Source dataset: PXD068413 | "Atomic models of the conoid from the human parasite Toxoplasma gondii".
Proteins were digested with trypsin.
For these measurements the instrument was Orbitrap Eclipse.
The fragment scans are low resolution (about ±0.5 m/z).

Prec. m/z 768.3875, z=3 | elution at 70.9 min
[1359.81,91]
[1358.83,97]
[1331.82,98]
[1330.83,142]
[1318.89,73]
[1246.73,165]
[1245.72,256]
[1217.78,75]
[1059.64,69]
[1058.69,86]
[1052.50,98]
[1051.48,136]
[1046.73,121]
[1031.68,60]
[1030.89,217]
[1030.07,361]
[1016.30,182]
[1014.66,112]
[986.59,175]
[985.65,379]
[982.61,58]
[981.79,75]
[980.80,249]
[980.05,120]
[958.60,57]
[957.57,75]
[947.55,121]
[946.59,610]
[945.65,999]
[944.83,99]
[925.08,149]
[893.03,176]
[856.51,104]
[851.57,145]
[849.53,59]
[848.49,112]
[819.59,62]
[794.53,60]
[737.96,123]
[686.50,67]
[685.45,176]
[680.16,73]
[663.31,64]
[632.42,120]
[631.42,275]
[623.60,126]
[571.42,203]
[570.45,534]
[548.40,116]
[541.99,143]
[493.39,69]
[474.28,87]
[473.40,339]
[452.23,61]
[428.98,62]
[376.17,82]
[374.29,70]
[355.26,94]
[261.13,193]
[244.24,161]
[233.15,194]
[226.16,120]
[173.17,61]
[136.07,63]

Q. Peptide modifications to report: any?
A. No.

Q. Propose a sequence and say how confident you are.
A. YDRPVPQEPYIPYDPNALR
Match probability: 0.99

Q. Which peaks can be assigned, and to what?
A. 473.40: y(4); 570.45: y(5); 685.45: y(6); 848.49: y(7); 945.65: y(8); 1058.69: y(9); 1318.89: y(11); 631.42: b(5); 856.51: b(7); 428.98: b(7)++; 985.65: b(8); 493.39: b(8)++; 541.99: b(9)++; 1245.72: b(10); 623.60: b(10)++; 1358.83: b(11); 680.16: b(11)++; 261.13: b(2)-H2O; 957.57: a(8); 474.28: y(4) iso1; 571.42: y(5) iso1; 632.42: b(5) iso1; 686.50: y(6) iso1; 849.53: y(7) iso1; 946.59: y(8) iso1; 986.59: b(8) iso1; 1059.64: y(9) iso1; 1246.73: b(10) iso1; 1359.81: b(11) iso1

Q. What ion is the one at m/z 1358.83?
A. m/z 1358.83 = b(11); the first 11 residues (YDRPVPQEPYI), charge 1+.

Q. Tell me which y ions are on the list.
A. y4, y5, y6, y7, y8, y9 and y11.

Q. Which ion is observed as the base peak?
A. The ion observed at m/z 945.65 is y(8). It represents the last 8 residues (PYDPNALR), charge 1+.

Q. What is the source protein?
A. Uncharacterized protein (TGME49_315510, A0A125YVR2), residues 306 to 324.